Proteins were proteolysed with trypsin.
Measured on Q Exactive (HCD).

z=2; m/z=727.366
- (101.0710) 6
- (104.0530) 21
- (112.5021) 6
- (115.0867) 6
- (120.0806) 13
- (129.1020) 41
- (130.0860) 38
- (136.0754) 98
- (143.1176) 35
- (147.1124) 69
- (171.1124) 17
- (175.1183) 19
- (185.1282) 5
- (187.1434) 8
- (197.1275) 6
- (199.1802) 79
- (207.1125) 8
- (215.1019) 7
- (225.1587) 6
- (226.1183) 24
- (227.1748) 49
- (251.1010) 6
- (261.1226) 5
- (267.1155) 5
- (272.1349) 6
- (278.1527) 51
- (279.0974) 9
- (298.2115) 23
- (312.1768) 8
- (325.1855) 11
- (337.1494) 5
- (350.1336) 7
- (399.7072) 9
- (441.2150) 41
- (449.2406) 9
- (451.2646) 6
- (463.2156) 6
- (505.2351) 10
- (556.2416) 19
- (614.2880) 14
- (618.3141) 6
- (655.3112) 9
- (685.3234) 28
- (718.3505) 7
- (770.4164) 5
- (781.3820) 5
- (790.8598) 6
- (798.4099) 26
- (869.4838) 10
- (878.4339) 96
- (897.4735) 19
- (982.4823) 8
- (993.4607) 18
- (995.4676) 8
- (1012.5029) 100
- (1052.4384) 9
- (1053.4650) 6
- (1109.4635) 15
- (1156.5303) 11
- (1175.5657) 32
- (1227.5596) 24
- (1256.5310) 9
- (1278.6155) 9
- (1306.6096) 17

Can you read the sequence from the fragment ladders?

Given a precursor m/z of 727.366 and a charge of 2+, the neutral mass equals 1452.717 Da.

Reading from the C-terminal end, the y series starts at water plus a proton (19.018):
y1 175.1183: +156.1005 = R
y 505.2351: +330.1168 = residues left unassigned
y 618.3141: +113.0790 = L/I
y 781.3820: +163.0679 = Y
y 878.4339: +97.0519 = P
y 993.4607: +115.0268 = D
y 1156.5303: +163.0696 = Y
y 1227.5596: +71.0293 = A
Spacing between the final y ion and MH+: 226.17 = a mass that would fit L/I + L/I

b ions: N-terminus first, starting mass one proton (1.007):
b2 227.1748: +226.1675 = a mass that would fit L/I + L/I
b3 298.2115: +71.0367 = A

Putting the steps together: [226.1675]AYDPYL[330.1168]R. This is not a full sequence. L stands for leucine or isoleucine, which have the same mass.

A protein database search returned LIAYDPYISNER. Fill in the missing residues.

226.1675 = LI (calculated 226.168)
330.1168 = SNE (calculated 330.118)
Total: 1452.725 Da calculated, 1452.717 Da from the precursor.

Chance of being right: 90%
Matched peaks: [(136.0754, "immonium Y"), (878.4339, "y7"), (199.1802, "a2"), (227.1748, "b2"), (1227.5596, "y10"), (298.2115, "b3"), (175.1183, "y1"), (993.4607, "y8"), (614.2880, "y10++"), (1156.5303, "y9"), (505.2351, "y4"), (350.1336, "internal AYD"), (618.3141, "y5"), (463.2156, "internal IAYD"), (781.3820, "y6")]
Probable co-eluting peptide: RDNVEALVDYMK (2+), giving y1 147.1124, b2 272.1349, y2 278.1527, y3 441.2150, y4 556.2416, y5 655.3112, b6 685.3234, b7 798.4099, b8 897.4735, b9 1012.5029, b10 1175.5657, b11 1306.6096